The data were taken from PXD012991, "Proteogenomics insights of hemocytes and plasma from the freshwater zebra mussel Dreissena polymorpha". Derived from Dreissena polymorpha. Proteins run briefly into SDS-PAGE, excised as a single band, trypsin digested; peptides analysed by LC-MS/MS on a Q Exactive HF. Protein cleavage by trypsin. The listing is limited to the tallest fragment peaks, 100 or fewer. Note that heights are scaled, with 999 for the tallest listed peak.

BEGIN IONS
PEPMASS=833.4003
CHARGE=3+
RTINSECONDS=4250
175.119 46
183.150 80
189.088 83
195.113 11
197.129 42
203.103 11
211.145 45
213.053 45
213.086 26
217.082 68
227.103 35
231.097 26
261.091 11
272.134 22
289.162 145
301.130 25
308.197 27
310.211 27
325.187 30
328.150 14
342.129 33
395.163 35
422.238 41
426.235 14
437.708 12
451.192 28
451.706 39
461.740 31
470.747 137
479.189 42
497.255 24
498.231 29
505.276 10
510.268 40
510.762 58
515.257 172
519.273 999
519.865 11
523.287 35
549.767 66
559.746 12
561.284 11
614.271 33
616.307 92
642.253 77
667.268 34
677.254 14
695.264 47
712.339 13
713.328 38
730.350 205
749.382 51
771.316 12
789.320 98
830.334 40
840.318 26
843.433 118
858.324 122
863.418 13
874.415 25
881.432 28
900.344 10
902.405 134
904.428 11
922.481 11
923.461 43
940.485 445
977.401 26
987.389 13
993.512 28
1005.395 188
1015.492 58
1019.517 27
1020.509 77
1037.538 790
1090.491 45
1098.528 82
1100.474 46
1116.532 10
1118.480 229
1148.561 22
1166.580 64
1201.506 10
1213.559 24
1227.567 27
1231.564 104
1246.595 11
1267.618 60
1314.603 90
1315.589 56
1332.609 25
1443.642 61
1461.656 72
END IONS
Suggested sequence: SEPEDHYFLLTEPPLNTPENR
Confidence in the match: secure, 99%
Calculated mass: 2497.1761 Da
Error: +1.2 ppm
Cleavages seen: 15 of 20
From protein: Actin-related protein 3 (DPMN_061012, A0A9D4C722)
Position in protein: 103-123
Taxon: Dreissena polymorpha
Order not shown by the fragments: S1-E2, P3-H6, P18-E19
Marked peaks: 175.119 y1+; 183.150 internal PL-CO; 189.088 a2+; 195.113 internal PP; 203.103 internal TE-CO; 211.145 internal PL; 213.086 internal TE-H2O; 217.082 b2+; 227.103 internal EP; 231.097 internal TE; 272.134 y2-NH3+; 289.162 y2+; 301.130 internal HY; 308.197 internal PPL; 325.187 internal PLN; 328.150 internal TEP; 342.129 internal PED; 422.238 internal PPLN; 426.235 internal PLNT; 461.740 y8-H2O++; 470.747 y8++; 479.189 internal PEDH; 498.231 y4-NH3+; 510.268 y9-H2O++; 510.762 y9-NH3++; 515.257 y4+; 519.273 y9++; 523.287 internal PPLNT; 559.746 b9++; 561.284 internal HYFL; 616.307 y5+; 642.253 internal PEDHY; 667.268 a6+; 677.254 b6-H2O+; 695.264 b6+; 712.339 y6-H2O+; 713.328 y6-NH3+; 730.350 y6+; 789.320 internal PEDHYF; 830.334 a7+; 840.318 b7-H2O+; 843.433 y7+; 858.324 b7+; 922.481 y8-H2O+; 923.461 y8-NH3+; 940.485 y8+; 977.401 a8+; 987.389 b8-H2O+; 1005.395 b8+; 1020.509 y9-NH3+; 1037.538 y9+; 1090.491 a9+; 1100.474 b9-H2O+; 1118.480 b9+; 1148.561 y10-H2O+; 1166.580 y10+; 1213.559 b10-H2O+; 1231.564 b10+; 1267.618 y11+; 1314.603 b11-H2O+; 1332.609 b11+; 1443.642 b12-H2O+; 1461.656 b12+